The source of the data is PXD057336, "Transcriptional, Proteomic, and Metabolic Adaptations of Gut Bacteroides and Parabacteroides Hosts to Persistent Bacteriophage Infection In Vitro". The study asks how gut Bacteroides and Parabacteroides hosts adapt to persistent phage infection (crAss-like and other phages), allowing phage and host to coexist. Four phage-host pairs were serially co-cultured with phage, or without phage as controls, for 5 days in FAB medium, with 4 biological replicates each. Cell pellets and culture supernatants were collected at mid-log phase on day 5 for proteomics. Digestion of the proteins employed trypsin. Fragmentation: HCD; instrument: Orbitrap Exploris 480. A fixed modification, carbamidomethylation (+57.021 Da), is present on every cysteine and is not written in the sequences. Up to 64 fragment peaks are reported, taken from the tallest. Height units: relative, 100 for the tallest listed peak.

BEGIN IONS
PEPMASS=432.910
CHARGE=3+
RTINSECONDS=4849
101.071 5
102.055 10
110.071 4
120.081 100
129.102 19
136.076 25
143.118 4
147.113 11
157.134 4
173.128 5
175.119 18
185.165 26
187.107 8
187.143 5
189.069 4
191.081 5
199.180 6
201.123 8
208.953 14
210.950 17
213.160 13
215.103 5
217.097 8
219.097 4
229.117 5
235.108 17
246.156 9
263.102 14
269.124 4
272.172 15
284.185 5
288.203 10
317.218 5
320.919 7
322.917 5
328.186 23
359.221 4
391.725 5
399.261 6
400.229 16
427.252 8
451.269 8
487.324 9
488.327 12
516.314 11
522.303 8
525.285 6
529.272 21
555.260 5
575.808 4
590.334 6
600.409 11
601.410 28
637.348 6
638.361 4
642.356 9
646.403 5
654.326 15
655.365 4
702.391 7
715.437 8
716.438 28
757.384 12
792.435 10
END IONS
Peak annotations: y1+ 175.12; y2+ 272.17; y3+ 400.23; y4+ 529.27; y5+ 642.36; y6+ 757.38; b2+ 213.16; b3+ 328.19; b4+ 427.25; b6+ 655.37; a2+ 185.17; a4+ 399.26; imm. Q 101.07; imm. E 102.06
Proposed peptide: VLDVIDLEQPR - 0.99
Mods: none
Formula: C57H97N15O19
Bond coverage: 9 of 10
Residues whose order the peaks leave open: V1-L2